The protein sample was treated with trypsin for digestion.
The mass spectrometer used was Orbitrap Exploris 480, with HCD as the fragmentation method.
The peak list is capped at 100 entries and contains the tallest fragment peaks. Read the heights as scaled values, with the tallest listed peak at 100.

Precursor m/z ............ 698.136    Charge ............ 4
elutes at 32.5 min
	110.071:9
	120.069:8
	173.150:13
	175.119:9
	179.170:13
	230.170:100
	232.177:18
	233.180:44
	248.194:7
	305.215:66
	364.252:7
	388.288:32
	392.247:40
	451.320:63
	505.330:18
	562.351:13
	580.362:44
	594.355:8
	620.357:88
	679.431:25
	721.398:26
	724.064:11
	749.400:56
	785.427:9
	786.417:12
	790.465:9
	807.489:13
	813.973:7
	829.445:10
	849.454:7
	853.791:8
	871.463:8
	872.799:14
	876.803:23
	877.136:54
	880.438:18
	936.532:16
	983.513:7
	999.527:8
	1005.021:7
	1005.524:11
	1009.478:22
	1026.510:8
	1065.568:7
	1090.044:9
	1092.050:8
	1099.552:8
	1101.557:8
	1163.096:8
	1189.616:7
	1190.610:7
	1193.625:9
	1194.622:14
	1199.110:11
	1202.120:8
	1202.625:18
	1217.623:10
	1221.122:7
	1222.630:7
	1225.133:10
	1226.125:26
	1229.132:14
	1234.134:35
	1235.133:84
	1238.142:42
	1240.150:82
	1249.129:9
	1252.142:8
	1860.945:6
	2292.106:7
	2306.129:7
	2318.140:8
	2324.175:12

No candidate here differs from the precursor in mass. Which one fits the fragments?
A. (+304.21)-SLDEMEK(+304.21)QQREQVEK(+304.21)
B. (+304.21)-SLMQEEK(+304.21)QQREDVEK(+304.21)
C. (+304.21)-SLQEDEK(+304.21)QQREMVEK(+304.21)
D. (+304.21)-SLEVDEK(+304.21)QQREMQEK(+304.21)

A fits best.

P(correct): 99%
Interpreted peaks:
whole tag: 305.215
a1: 364.252
b1: 392.247
y1: 451.320
b2: 505.330
y2-H2O: 562.351
y2: 580.362
y9³⁺: 594.355
b3: 620.357
y3: 679.431
b7²⁺: 721.398
y12³⁺: 724.064
b4: 749.400
b8²⁺: 785.427
y4-NH3: 790.465
y4: 807.489
b9²⁺: 849.454
b5: 880.438
y5: 936.532
b11-NH3²⁺: 983.513
b6: 1009.478